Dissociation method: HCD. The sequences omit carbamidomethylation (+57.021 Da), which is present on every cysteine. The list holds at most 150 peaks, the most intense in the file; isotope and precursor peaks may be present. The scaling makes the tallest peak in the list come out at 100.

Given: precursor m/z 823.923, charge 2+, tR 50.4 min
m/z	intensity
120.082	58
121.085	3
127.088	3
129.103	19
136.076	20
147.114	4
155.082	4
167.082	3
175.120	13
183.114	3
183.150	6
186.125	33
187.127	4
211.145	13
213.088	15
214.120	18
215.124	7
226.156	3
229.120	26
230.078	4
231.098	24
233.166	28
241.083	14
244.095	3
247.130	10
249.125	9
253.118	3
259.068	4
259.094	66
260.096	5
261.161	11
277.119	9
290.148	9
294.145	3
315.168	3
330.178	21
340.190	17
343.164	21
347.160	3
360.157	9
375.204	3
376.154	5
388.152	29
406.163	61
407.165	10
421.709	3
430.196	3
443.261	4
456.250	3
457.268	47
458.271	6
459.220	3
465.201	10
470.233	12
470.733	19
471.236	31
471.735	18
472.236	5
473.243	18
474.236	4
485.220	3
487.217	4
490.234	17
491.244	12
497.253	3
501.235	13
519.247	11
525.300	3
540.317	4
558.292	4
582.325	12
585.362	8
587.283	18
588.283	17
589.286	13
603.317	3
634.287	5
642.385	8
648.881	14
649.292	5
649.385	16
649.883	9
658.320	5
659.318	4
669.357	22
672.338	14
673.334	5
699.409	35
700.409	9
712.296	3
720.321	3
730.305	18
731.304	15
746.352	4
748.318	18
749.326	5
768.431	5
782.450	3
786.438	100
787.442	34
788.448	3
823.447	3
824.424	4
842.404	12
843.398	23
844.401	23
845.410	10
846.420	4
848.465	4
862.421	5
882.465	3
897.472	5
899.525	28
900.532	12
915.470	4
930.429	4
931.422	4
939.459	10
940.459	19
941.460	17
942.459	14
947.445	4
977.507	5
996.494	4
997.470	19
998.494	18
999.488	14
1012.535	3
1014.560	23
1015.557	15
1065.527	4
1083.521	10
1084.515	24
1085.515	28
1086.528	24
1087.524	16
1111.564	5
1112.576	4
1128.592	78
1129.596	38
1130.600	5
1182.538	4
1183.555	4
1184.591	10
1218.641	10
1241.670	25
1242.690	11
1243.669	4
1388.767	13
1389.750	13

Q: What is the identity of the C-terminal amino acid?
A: Valine, symbol V.

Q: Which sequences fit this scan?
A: EEFINDISGGKPLEV
Probability correct: 99%

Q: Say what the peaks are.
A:
786.438 y8+
1128.592 y11+
259.094 b2+
406.163 b3+
120.082 immonium F
457.268 y4+
1129.596 y11+ isotope
699.409 y7+
787.442 y8+ isotope
186.125 internal GK
388.152 b3-H2O+
899.525 y9+
233.166 internal FI-CO
229.120 y2-H2O+
1241.670 y12+
231.098 a2+
844.401 b7-H2O+ isotope
1014.560 y10+
843.398 b7-H2O+
343.164 internal IND
330.178 internal SGGK
748.318 b6+
587.283 b11-NH3++
730.305 b6-H2O+
340.190 internal PLE
490.234 internal FIND
731.304 b6-H2O+ isotope
1015.557 y10+ isotope
241.083 b2-H2O+
211.145 internal PL
501.235 b4-H2O+
900.532 y9+ isotope
261.161 internal FI
519.247 b4+
407.165 b3+ isotope
845.410 b7-H2O+ 2nd isotope
247.130 y2+
277.119 internal EF
700.409 y7+ isotope
249.125 internal EF-CO
585.362 y5+
642.385 y6+
183.150 internal PL-CO
458.271 y4+ isotope
1130.600 y11+ 2nd isotope
260.096 b2+ isotope
1111.564 y11-NH3+
768.431 y8-H2O+
749.326 b6+ isotope
1112.576 y11-NH3+ isotope
846.420 b7-H2O+ 3rd isotope
187.127 internal GK isotope
230.078 internal ND
930.429 b8-H2O+
720.321 a6+
375.204 internal FIN
788.448 y8+ 2nd isotope
456.250 internal INDI
315.168 internal ISGG
226.156 internal KP
430.196 internal NDIS
121.085 immonium F isotope

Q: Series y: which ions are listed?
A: y2, y4, y5, y6, y7, y8, y9, y10, y11 and y12.

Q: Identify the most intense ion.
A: m/z 786.438 is assigned as y8+, that is, the last 8 residues (SGGKPLEV), charge 1+.